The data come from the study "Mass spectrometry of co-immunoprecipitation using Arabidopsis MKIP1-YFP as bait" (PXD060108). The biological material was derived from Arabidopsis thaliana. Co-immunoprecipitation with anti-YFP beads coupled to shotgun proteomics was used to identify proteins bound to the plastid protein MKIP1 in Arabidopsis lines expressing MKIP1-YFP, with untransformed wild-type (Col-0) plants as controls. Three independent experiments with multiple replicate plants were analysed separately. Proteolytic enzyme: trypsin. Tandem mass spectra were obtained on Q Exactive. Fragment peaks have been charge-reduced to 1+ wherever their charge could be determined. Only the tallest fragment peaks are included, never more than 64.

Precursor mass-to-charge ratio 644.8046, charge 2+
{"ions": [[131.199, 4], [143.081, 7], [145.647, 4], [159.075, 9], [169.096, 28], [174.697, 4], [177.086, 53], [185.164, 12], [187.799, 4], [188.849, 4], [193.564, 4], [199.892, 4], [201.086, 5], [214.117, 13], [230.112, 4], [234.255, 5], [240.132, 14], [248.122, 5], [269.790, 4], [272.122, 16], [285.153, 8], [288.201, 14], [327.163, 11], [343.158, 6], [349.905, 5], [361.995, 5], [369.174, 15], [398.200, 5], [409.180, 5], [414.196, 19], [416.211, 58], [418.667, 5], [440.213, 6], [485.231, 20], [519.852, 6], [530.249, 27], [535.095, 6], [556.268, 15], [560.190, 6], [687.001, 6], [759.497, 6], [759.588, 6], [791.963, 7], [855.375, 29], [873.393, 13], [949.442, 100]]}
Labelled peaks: 177.086 is y2 +SA, 248.122 is y3 +A, 416.211 is y5 +PA, 143.081 is b2 +AA, 214.117 is b3 +A, 285.153 is b4 +A, 414.196 is b5 +E, 485.231 is b6 +A, 556.268 is b7 +A, 873.393 is b10 +TSE, 159.075 is y2-18, 230.112 is y3-18, 398.200 is y5-18, 855.375 is b10-18, 169.096 is internal PA, 201.086 is internal AE, 240.132 is internal PAA, 272.122 is internal AAE, 327.163 is internal PAAS, 343.158 is internal AAAE, 369.174 is internal EPAA
Best candidate: AAAAEAATSEPAASA (firm, 99%)
Mods: none
Calculated mass: 1287.5943 Da
Precursor mass error: +0.3 ppm
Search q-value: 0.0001